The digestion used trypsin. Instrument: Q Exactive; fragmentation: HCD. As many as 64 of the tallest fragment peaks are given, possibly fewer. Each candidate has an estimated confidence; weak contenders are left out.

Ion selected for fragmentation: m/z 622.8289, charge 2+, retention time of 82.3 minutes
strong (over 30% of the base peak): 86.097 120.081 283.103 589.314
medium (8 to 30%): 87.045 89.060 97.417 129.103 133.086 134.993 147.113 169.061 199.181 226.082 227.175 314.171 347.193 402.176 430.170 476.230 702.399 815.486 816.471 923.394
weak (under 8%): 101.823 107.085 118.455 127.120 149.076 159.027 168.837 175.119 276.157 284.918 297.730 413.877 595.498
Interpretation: AN(-nh3)GGFLILEAEK, 75%; other, 25%
Labelled peaks:
- 86.097: imm L/I
- 120.081: imm F
- 129.103: y1-H2O
- 147.113: y1
- 169.061: b2
- 199.181: int(LI-CO)
- 226.082: b3
- 227.175: int(LI)
- 276.157: y2
- 283.103: b4
- 314.171: int(LEA)
- 347.193: y3
- 402.176: a5
- 430.170: b5
- 476.230: y4
- 589.314: y5
- 702.399: y6
- 815.486: y7